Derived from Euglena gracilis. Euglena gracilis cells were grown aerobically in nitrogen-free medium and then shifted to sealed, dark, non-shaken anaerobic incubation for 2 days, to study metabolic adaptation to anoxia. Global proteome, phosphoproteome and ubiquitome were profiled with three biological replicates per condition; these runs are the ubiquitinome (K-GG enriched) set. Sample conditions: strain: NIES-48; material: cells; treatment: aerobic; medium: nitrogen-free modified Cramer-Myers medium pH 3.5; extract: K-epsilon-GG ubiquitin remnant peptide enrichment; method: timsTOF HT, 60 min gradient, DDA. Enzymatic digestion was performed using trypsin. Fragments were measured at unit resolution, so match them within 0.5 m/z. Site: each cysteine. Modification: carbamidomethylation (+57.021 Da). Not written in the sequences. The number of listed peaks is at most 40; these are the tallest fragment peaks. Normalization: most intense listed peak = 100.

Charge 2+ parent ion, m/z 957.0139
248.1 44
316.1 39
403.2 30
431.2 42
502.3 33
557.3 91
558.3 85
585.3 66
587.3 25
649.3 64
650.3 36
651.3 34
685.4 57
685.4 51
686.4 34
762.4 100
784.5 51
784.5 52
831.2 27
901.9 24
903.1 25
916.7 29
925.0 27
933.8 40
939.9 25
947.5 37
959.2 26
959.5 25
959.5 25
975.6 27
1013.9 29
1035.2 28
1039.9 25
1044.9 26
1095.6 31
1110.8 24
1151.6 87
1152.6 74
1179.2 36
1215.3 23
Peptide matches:
1. LAM[+15.9949]VAM[+15.9949]LGFYVQPLVTK - almost certain
Modifications: oxidation on M3 and oxidation on M6; Chemical formula: C89H145N19O23S2; Theoretical neutral mass: 1912.0202 Da; Explained intensity: 45%; Bonds covered: 9 of 16
Fragment matches: 762.4: b7+ | 557.3: y5+ | 1151.6: y10+ | 1152.6: y10+ 13C | 649.3: b6+ | 685.4: y6+ | 784.5: y7+ | 248.1: y2+ | 431.2: b4+ | 947.5: y8+ | 650.3: b6+ 13C | 502.3: b5+ | 403.2: a4+